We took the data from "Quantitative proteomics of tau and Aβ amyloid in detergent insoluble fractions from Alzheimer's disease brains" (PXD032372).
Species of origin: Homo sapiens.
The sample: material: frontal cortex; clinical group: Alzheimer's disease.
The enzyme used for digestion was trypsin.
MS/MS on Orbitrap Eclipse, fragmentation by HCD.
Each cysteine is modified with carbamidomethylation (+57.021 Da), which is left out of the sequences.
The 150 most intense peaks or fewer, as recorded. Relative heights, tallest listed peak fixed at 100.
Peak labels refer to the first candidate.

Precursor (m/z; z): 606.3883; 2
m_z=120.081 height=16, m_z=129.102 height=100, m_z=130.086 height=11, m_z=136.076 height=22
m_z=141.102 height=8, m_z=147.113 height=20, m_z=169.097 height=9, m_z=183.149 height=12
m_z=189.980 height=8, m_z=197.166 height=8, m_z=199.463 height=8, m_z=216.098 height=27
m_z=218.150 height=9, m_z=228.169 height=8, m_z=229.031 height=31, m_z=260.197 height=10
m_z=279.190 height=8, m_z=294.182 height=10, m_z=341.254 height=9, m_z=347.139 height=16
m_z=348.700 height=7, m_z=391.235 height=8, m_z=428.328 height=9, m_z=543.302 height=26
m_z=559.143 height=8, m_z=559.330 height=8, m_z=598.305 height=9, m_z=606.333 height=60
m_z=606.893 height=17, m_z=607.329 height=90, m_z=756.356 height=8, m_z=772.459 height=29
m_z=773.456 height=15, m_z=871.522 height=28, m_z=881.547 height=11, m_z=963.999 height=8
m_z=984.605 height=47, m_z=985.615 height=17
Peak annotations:
147.113 y1 +K
218.150 y2 +A
772.459 y8
871.522 y9 +V
984.605 y10 +I
228.169 b2 +KV
341.254 b3 +I
881.547 b9
129.102 y1-H2O
130.086 y1-NH3
773.456 y8 isotope
985.615 y10 isotope
Likeliest peptide: KVIVGGVDLLAK [99%]
PTMs: none | Monoisotopic mass: 1210.7649 Da | Error: -2.4 ppm | Share of listed intensity explained: 40% | Cleavages seen: 6 of 11 | Protein match: Kinesin-like protein KIF3A (KIF3A, Q9Y496) | Order not fixed by the main ion series: K1-V2, G5-L9